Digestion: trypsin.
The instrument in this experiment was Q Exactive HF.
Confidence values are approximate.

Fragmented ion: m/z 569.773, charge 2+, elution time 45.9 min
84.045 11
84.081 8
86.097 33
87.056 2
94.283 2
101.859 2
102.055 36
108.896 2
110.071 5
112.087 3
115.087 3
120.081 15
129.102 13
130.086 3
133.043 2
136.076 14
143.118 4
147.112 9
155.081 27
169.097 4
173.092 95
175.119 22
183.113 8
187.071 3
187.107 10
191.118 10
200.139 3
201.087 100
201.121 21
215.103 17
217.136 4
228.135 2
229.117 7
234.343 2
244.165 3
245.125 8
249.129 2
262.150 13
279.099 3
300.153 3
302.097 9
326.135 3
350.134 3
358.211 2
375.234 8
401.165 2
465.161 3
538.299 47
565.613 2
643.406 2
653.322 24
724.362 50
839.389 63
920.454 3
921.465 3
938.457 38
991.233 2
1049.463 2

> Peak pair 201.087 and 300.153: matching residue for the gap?
The gap amounts to 99.066; the matching residue is valine (V) at residue mass 99.068.

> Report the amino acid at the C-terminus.
That is arginine (R).

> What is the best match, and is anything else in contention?
AEVDADYISR (very strong, 99%)

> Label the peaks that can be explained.
175.12 y1; 262.15 y2; 375.23 y3; 538.30 y4; 653.32 y5; 724.36 y6; 839.39 y7; 938.46 y8; 201.09 b2; 300.15 b3; 245.13 y2-NH3; 358.21 y3-NH3; 920.45 y8-H2O; 173.09 a2; 187.07 int DA; 187.11 int VD-CO; 215.10 int VD; 229.12 int EV; 279.10 int DY; 302.10 int DAD; 350.13 int ADY; 401.17 int VDAD; 465.16 int DADY; 84.05 immonium E-H2O; 86.10 immonium L/I; 102.06 immonium E; 112.09 immonium R-NH3; 136.08 immonium Y; 921.47 y8-H2O M+1

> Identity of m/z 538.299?
m/z: 538.299 | Ion: y4 | Description: the last 4 residues (YISR), charge 1+

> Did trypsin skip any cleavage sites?
Missed sites: 0.